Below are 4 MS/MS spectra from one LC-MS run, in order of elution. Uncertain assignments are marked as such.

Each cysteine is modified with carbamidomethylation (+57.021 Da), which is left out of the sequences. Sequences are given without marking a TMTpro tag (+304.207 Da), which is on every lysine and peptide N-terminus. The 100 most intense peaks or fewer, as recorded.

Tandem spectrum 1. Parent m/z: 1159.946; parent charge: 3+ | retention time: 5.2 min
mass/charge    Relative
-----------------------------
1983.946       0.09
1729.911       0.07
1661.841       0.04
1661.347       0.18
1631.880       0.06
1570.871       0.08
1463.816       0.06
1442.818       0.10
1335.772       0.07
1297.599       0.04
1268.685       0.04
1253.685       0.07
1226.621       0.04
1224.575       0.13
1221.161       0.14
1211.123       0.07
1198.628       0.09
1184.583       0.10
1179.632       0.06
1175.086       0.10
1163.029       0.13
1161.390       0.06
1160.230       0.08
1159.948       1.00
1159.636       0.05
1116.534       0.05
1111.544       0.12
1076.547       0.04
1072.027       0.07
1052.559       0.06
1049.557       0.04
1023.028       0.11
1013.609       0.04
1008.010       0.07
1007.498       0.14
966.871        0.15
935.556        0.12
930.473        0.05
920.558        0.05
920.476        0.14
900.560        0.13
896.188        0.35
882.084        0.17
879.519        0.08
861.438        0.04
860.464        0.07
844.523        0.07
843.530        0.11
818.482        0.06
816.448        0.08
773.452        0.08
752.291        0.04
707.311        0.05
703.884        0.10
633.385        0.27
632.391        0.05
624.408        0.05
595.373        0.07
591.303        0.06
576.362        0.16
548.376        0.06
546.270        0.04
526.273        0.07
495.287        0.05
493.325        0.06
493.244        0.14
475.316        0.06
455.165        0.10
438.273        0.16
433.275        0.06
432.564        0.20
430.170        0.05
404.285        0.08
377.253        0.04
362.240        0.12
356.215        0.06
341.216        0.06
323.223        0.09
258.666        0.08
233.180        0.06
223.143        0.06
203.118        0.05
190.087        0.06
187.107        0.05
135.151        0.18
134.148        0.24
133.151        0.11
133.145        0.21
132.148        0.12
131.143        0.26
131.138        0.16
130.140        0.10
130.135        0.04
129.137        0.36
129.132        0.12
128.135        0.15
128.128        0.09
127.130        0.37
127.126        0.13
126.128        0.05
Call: GLTGPIGPP(ox)GPAGAP(ox)GDKGESGPSGPAGPTGAR
Reliability: doubtful
Alternatives: GLTGPIGP(ox)PGPAGAP(ox)GDKGESGPSGPAGPTGAR, doubtful
Peak assignments (top candidate): 1111.544 y13; 1297.599 y15; 1729.911 y16; 1072.027 y21++; 1184.583 y24++; 362.240 b1; 475.316 b2; 576.362 b3; 633.385 b4; 843.530 b6; 900.560 b7; 1335.772 b12; 1463.816 b14; 1007.498 y12-NH3; 548.376 a3; 1159.948 precursor+++; 126.128 reporter ion; 127.126 reporter ion; 127.130 reporter ion; 128.128 reporter ion; 128.135 reporter ion; 129.132 reporter ion; 129.137 reporter ion; 130.135 reporter ion; 130.140 reporter ion; 131.138 reporter ion; 131.143 reporter ion; 132.148 reporter ion; 133.145 reporter ion; 133.151 reporter ion; 134.148 reporter ion; 135.151 reporter ion

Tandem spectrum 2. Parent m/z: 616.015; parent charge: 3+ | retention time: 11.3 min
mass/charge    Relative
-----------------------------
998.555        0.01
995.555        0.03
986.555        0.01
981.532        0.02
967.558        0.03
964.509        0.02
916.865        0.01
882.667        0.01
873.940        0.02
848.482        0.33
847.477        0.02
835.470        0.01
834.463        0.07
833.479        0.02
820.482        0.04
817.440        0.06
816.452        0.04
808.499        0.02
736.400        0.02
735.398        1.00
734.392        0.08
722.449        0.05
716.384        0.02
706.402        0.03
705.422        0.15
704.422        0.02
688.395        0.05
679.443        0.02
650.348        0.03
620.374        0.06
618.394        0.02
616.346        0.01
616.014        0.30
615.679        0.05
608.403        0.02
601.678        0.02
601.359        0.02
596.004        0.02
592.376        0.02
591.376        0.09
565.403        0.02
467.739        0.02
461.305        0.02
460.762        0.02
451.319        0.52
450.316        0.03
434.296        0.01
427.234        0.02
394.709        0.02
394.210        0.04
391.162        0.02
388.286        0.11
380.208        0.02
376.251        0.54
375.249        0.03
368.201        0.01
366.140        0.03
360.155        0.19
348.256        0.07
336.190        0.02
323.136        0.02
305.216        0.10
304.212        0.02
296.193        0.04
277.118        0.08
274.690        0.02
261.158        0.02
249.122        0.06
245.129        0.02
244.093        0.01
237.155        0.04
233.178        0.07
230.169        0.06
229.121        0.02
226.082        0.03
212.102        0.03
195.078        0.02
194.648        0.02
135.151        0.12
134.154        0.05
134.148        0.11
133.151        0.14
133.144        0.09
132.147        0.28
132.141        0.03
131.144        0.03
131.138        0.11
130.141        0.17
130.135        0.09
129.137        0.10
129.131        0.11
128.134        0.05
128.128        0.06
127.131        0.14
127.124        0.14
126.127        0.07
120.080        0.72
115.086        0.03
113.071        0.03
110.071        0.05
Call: APFDLFENR(cit)K
Reliability: fairly confident
Peak assignments: 451.319 y1; 608.403 y2; 722.449 y3; 998.555 y5; 376.251 b1; 620.374 b3; 735.398 b4; 848.482 b5; 995.555 b6; 434.296 y1-NH3; 591.376 y2-NH3; 296.193 y2-NH3++; 705.422 y3-NH3; 833.479 y4-H2O; 834.463 y4-NH3; 981.532 y5-NH3; 348.256 a1; 820.482 a5; 967.558 a6; 616.014 precursor+++; 226.082 int(EN-H2O); 244.093 int(EN); 245.129 int(PF); 249.122 int(FE-CO); 261.158 int(LF); 277.118 int(FE); 360.155 int(PFD); 391.162 int(FEN); 120.080 imm F; 305.216 whole tag; 126.127 reporter ion; 127.124 reporter ion; 127.131 reporter ion; 128.128 reporter ion; 128.134 reporter ion; 129.131 reporter ion; 129.137 reporter ion; 130.135 reporter ion; 130.141 reporter ion; 131.138 reporter ion; 131.144 reporter ion; 132.141 reporter ion; 132.147 reporter ion; 133.144 reporter ion; 133.151 reporter ion; 134.148 reporter ion; 134.154 reporter ion; 135.151 reporter ion; 592.376 y2-NH3 isotope; 616.346 precursor+++ isotope; 736.400 b4 isotope; 835.470 y4-NH3 isotope

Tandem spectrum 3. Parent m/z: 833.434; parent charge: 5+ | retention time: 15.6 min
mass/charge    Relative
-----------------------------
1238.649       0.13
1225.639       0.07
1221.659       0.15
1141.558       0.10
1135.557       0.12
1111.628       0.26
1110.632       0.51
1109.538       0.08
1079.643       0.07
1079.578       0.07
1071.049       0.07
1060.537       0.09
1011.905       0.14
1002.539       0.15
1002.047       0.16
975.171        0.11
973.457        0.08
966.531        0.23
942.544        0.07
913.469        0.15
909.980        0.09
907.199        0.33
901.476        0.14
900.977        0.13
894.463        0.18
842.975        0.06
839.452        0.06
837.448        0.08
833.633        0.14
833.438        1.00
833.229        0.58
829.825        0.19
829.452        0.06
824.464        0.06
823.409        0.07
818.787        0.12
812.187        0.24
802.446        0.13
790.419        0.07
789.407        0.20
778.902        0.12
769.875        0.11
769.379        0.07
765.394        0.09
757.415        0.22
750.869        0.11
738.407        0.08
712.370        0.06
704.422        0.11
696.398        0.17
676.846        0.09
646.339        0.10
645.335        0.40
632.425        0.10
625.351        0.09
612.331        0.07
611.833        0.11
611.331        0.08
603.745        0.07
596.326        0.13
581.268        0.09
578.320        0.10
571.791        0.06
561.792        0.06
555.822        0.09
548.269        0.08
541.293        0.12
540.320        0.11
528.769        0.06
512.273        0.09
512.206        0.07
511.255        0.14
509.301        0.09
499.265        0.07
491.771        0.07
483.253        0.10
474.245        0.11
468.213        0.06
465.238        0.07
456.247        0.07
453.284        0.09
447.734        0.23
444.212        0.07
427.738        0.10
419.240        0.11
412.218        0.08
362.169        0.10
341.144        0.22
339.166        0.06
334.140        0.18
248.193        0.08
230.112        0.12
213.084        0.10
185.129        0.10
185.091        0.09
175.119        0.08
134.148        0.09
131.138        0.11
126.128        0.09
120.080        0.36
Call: FGSTRGAGTVFDAFPDQ(deam)VAIQLNDTHPALAIPELMR as its M+2 isotope
Reliability: tentative
Alternatives: FGSTRGAGTVFDAFPDQVAIQLNDTHPALAIPELMR as its M+3 isotope, doubtful; FGSTRGAGTVFDAFPDQVAIQLN(deam)DTHPALAIPELMR as its M+2 isotope, doubtful; FGSTRGAGTVFDAFPDQVAIQ(deam)LNDTHPALAIPELMR as its M+2 isotope, doubtful
Peak assignments (top candidate): 175.119 y1; 419.240 y3; 645.335 y5; 829.452 y7; 942.544 y8; 1110.632 y10; 555.822 y10++; 789.407 y14++; 909.980 y16++; 966.531 y17++; 1002.047 y18++; 975.171 y26+++; 509.301 b2; 596.326 b3; 837.448 y15-NH3++; 900.977 y16-H2O++; 578.320 b3-H2O; 561.792 b9-NH3++; 1221.659 b10-NH3; 611.331 b10-NH3++; 1071.049 b18-H2O++; 230.112 int(AGT); 334.140 int(FDA); 362.169 int(VFD); 444.212 int(LNDT); 120.080 imm F; 126.128 reporter ion; 131.138 reporter ion; 134.148 reporter ion; 611.833 b10-NH3++ isotope; 612.331 b10-NH3++ 2nd isotope; 646.339 y5 isotope; 901.476 y16-H2O++ isotope; 1111.628 y10 isotope

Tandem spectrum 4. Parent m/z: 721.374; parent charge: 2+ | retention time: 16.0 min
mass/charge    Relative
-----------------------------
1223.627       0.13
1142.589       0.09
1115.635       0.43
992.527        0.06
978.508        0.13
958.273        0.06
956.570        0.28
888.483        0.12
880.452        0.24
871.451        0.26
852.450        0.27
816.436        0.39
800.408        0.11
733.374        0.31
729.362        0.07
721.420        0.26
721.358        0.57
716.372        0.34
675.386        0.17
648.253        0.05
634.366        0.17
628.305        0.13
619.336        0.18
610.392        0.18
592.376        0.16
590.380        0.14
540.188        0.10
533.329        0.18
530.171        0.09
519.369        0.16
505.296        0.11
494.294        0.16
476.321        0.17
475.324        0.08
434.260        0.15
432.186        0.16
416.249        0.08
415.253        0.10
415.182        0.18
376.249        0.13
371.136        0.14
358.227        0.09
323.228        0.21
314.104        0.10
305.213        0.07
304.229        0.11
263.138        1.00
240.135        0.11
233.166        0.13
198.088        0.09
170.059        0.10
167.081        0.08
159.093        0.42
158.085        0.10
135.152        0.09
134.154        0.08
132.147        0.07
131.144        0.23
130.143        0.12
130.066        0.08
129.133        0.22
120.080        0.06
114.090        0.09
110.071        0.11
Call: EANNFLWPF
Reliability: confident
Peak assignments: 263.138 y2; 434.260 b1; 505.296 b2; 619.336 b3; 733.374 b4; 880.452 b5; 852.450 a5; 120.080 imm F; 159.093 imm W; 305.213 whole tag; 129.133 reporter ion; 130.143 reporter ion; 131.144 reporter ion; 132.147 reporter ion; 134.154 reporter ion; 135.152 reporter ion

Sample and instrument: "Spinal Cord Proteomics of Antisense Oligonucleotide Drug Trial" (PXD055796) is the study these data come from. Sample organism: Homo sapiens. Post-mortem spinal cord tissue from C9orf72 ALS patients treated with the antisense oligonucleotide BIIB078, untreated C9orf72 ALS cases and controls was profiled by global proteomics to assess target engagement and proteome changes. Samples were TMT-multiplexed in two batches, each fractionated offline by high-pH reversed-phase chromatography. Sample conditions: run type: fraction series; material: spinal cord tissue; extract: high-pH reversed-phase peptide fraction; fraction: 05. Digest: trypsin. Note that the data were acquired on Orbitrap Astral with HCD fragmentation.